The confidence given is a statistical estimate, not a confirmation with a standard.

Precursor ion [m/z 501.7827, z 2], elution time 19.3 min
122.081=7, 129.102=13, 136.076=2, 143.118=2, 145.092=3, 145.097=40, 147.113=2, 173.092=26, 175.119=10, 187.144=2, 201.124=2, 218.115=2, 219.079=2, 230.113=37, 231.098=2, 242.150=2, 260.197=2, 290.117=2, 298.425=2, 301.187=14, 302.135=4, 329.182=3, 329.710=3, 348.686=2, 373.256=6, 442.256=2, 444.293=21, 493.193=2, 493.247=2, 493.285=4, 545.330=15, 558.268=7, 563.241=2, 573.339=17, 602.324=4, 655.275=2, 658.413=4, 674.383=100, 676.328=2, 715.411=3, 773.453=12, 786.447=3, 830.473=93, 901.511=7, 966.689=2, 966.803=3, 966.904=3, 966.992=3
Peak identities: 175.119 y1, 373.256 y3, 444.293 y4, 573.339 y5, 674.383 y6, 773.453 y7, 830.473 y8, 901.511 y9, 173.092 b2, 230.113 b3, 329.182 b4, 442.256 y9-H2O²⁺, 145.097 a2, 301.187 a4, 201.124 internal-VT, 231.098 internal-TE, 302.135 internal-TEA
Peptide candidates:
- TAGVTEAVVR: 0.99
Modifications: none
Formula: C42H75N13O15
Monoisotopic mass: 1001.5506 Da
Mass error: +0.3 ppm
Share of listed intensity explained: 79%
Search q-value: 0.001
Protein: FeFe-hydrogenase 5 (SS50377_17238, K7REK6)
Position in protein: 316-325
Species: Spironucleus salmonicida
Order not fixed by the main ion series: none

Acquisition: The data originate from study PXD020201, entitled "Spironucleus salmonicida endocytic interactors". The material is from Spironucleus salmonicida. The peptides come from proteins digested with trypsin. Spectra from Orbitrap Fusion Lumos.